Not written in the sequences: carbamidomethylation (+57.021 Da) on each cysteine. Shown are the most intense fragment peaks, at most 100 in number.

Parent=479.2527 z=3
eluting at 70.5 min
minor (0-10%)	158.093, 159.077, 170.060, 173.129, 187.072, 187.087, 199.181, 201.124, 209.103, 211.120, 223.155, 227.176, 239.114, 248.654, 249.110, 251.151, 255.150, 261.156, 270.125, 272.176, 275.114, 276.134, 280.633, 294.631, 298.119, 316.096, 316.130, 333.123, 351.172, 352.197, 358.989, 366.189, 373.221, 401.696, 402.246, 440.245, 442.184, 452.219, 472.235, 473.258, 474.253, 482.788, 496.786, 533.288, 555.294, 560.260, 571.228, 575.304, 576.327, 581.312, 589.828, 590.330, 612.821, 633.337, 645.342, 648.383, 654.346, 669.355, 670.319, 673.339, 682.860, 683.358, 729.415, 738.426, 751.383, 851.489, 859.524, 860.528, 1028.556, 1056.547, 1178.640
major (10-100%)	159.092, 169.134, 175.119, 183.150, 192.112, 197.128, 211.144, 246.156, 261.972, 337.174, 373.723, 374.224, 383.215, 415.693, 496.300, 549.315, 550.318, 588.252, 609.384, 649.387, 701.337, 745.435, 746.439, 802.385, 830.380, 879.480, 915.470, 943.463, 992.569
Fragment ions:
158.093: y1-NH3
159.092: imm(W)
175.119: y1
440.245: y8^2
473.258: p-H2O^3
496.786: y9^2
581.312: y10-NH3^2
589.828: y10^2
590.330: y10^2 13C
645.342: y11-H2O^2
654.346: y11^2
682.860: y12^2
683.358: y12^2 13C
751.383: y7
879.480: y8
992.569: y9
1178.640: y10
Rank 1: AGEWLKTHLAGD(-18.01)R (uncertain); or AGEWLKT(-18.01)HLAGDR (outside chance)
Precursor neutral mass: 1434.736 Da

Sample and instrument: Species sampled: Chlamydomonas reinhardtii. Digestion enzyme: trypsin. Data were collected on Orbitrap Exploris 480.